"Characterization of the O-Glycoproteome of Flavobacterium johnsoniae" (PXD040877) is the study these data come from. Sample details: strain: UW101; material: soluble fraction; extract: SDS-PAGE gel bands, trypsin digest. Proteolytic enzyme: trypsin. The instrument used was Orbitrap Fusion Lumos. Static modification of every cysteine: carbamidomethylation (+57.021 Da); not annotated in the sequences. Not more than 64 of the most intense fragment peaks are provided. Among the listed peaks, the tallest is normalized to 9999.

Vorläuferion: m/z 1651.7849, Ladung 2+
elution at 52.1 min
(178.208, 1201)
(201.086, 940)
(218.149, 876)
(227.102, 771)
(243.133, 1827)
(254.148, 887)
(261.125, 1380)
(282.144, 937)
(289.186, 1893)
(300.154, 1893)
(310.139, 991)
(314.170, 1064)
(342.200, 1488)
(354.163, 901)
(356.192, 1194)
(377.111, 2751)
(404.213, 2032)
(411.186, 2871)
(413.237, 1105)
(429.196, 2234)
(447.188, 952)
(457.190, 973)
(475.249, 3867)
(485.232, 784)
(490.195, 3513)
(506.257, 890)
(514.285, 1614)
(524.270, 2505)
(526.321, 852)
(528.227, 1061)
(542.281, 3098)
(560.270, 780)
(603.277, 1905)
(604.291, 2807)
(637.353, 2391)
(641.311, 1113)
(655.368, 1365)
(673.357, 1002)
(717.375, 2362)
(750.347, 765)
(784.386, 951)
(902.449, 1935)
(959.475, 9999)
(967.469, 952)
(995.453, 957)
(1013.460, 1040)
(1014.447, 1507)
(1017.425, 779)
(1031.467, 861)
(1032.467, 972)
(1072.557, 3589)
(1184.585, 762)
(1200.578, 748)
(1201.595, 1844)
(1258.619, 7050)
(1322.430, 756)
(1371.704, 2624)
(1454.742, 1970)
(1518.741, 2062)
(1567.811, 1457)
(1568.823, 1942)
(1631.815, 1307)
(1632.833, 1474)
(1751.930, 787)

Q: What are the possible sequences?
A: EAVELLM[Oxidation]NDPETEAIIM[Oxidation]IGEIGGQLEADAAK
How sure: 0.90

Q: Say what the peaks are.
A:
y10: 959.475
y13: 1258.619
y5: 475.249
y11: 1072.557
internal LM[Oxidation]ND: 490.195
b5: 542.281
b4-H2O: 411.186
y6: 604.291
internal M[Oxidation]ND: 377.111
y14: 1371.704
b5-H2O: 524.270
b6-H2O: 637.353
y7: 717.375
b4: 429.196
y15: 1518.741
y4: 404.213
y15-CH4SO: 1454.742
y9: 902.449
y3: 289.186
b3: 300.154
y12: 1201.595
internal EL: 243.133
a5: 514.285
b9-NH3: 1014.447
internal VEL: 342.200
internal LM[Oxidation]: 261.125
b6: 655.368
y16: 1631.815
internal IGGQ: 356.192
internal PETEAI: 641.311
internal AVEL: 413.237
internal EAI: 314.170
internal PETEA: 528.227
b9-H2O: 1013.460
internal PETE: 457.190
b9 iso1: 1032.467
internal M[Oxidation]IGE: 447.188
b9-CH4SO: 967.469
b7-H2O: 784.386
b2: 201.086
b3-H2O: 282.144
y2: 218.149
b9: 1031.467
internal PE: 227.102
y12-NH3: 1184.585

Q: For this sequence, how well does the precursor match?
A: The m/z should be 1651.8045 in theory, so the error is -11.9 ppm.

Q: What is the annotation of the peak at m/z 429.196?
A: m/z 429.196 is b4: the first 4 residues (EAVE), charge 1+.

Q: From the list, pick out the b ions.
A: b2, b3, b4, b5, b6 and b9.